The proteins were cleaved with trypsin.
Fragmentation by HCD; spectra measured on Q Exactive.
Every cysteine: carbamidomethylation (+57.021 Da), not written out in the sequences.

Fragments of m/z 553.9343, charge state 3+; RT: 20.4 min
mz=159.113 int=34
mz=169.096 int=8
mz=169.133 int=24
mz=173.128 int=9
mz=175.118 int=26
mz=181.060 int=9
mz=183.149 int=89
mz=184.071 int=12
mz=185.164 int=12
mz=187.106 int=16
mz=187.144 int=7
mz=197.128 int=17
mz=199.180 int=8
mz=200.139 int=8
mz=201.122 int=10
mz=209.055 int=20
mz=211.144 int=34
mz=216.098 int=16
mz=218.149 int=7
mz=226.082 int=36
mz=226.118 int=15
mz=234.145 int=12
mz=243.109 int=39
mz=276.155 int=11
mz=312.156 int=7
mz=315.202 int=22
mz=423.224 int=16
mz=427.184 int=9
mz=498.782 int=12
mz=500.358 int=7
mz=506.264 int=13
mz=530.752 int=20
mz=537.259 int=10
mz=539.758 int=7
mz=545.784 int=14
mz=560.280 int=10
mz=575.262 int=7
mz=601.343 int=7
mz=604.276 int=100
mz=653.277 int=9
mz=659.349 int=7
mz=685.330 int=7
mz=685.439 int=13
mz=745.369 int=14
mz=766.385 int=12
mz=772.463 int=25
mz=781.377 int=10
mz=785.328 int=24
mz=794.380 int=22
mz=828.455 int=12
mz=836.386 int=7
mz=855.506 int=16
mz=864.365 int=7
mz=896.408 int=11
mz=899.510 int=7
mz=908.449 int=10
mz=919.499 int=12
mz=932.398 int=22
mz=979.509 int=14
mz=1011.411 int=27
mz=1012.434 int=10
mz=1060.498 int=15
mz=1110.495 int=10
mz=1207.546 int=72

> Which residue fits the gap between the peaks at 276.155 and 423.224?
Measured gap 147.069 versus residue mass 147.068: a match to phenylalanine (F).

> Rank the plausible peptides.
NQPIPVDDKDDFKE - 99%

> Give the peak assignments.
y10^2+ 604.276 | y10 1207.546 | b2 243.109 | b2-NH3 226.082 | y3 423.224 | y2 276.155 | y6 781.377 | y9 1110.495 | int. PVDD 427.184 | y5 653.277 | int. PVD 312.156

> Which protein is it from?
Sodium/pyruvate cotransporter BASS2, chloroplastic (LOC104246302, A0A1U7YEL9, Nicotiana sylvestris), residues 398 to 411 (other genes whose proteins hold it: 1).

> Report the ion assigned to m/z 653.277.
The peak at m/z 653.277 is the ion y5, which here means the last 5 residues (DDFKE), charge 1+.

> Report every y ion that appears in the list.
y2, y3, y5, y6, y9 and y10.